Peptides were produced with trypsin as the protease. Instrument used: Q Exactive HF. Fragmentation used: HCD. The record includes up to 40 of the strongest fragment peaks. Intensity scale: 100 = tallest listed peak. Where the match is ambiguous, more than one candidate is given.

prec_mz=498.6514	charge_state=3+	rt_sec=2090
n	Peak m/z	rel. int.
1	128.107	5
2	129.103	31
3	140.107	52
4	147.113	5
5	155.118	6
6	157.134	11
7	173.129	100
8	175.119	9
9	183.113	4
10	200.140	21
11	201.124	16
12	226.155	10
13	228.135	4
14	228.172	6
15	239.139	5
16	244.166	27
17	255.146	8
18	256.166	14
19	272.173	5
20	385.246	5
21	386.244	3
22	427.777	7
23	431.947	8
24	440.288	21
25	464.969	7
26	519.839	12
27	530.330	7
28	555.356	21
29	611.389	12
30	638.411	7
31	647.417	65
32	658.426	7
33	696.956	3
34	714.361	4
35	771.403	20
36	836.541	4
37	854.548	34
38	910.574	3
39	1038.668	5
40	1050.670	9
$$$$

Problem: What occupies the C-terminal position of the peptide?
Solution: That is lysine (K).

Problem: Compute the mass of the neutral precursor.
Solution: Multiplying (m/z − 1.00728) by 3 gives a neutral mass of 1492.932 Da.

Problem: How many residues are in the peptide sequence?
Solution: It contains 13 residues.

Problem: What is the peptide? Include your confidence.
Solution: TVK[Propionyl]AK[Propionyl]PVKASKPK (90%)

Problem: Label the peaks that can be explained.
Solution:
129.103 y1-H2O
147.113 y1
173.129 a2
183.113 b2-H2O
200.140 int KA
201.124 b2
226.155 y2-H2O
228.172 int VK
244.166 y2
256.166 int K[Propionyl]A
385.246 b3
386.244 int VKAS
427.777 y8++
431.947 y11+++
440.288 int K[Propionyl]AK[Propionyl]
464.969 y12+++
519.839 y9++
530.330 y5
555.356 y10++
611.389 int PVKASK
638.411 y11-H2O++
647.417 y11++
658.426 y6
696.956 y12++
836.541 y8-H2O
854.548 y8
1038.668 y9